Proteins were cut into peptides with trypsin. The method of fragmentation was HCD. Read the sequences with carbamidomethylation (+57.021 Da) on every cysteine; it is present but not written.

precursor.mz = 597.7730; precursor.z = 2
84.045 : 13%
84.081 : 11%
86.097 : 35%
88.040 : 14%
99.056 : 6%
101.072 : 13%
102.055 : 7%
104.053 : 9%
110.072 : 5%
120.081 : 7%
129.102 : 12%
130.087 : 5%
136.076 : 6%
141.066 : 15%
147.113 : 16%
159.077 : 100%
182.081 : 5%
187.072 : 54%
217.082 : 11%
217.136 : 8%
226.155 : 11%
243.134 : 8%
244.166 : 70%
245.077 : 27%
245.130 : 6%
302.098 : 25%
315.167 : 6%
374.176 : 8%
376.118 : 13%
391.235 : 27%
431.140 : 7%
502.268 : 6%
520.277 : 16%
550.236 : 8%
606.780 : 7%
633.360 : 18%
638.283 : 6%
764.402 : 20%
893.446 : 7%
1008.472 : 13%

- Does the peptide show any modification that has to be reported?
  None.

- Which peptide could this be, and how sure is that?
    DADEMIEFPK | 99%

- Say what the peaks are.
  {"147.113": "y1", "244.166": "y2", "391.235": "y3", "520.277": "y4", "633.360": "y5", "764.402": "y6", "893.446": "y7", "1008.472": "y8", "187.072": "b2", "302.098": "b3", "431.140": "b4", "129.102": "y1-H2O", "130.087": "y1-NH3", "226.155": "y2-H2O", "502.268": "y4-H2O", "88.040": "a1", "159.077": "a2", "217.082": "internal DE-CO", "217.136": "internal MI-CO", "243.134": "internal IE", "245.077": "internal DE", "245.130": "internal MI", "374.176": "internal EMI", "376.118": "internal DEM", "84.045": "immonium E-H2O", "84.081": "immonium K-NH3", "86.097": "immonium L/I", "102.055": "immonium E", "104.053": "immonium M", "120.081": "immonium F"}